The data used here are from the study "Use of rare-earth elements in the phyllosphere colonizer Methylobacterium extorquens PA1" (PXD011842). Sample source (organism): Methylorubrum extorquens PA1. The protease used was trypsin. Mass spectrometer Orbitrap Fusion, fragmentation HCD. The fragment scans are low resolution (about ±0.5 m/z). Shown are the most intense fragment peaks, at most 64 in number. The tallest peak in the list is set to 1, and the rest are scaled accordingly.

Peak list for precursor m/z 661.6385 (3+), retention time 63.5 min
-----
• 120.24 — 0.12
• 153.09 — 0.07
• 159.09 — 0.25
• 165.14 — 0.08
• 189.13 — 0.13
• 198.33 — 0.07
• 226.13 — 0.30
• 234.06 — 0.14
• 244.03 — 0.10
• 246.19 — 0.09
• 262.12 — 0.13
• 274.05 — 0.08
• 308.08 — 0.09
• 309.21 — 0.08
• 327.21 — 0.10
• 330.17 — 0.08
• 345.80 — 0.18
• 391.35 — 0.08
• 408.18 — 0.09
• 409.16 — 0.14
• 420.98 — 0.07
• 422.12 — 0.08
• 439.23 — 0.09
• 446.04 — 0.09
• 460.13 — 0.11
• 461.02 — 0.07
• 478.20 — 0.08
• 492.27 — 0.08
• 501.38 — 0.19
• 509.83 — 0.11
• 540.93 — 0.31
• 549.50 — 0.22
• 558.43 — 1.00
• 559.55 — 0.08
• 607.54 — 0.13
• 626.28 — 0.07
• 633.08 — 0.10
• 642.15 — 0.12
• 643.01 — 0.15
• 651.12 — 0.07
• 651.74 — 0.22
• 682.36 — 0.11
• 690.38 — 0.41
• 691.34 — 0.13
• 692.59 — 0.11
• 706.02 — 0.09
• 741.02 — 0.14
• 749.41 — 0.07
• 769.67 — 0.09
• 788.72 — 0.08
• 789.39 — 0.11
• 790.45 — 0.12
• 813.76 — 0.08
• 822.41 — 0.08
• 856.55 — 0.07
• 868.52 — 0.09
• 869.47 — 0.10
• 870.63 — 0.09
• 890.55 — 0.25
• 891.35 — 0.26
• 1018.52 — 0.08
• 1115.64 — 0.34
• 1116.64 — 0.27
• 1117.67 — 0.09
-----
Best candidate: C[+57.0215]TFC[+57.0215]LWPQTVGGHTYR, secure
Modifications: carbamidomethylation on C1 and carbamidomethylation on C4; Calculated mass: 1981.8927 Da; Precursor error: +0.5 ppm; Share of listed intensity explained: 45%; Cleavages seen: 9 of 15; Protein match: Hopanoid biosynthesis associated radical SAM protein HpnJ (hpnJ, A0A1S1P5S0); Protein positions: 210-225; Neutral mass: 1981.894 Da
Interpreted peaks: y10^2 558.43; y6 690.38; y10 1115.64; y10 iso1 1116.64; y8 890.55; W immonium 159.09; y6^2 345.80; b3 409.16; a2 234.06; y6 iso1 691.34; b2 262.12; F immonium 120.24; b5 682.36; y9^2 509.83; y7 789.39; y8^2 446.04; b6 868.52; y3 439.23; y9 1018.52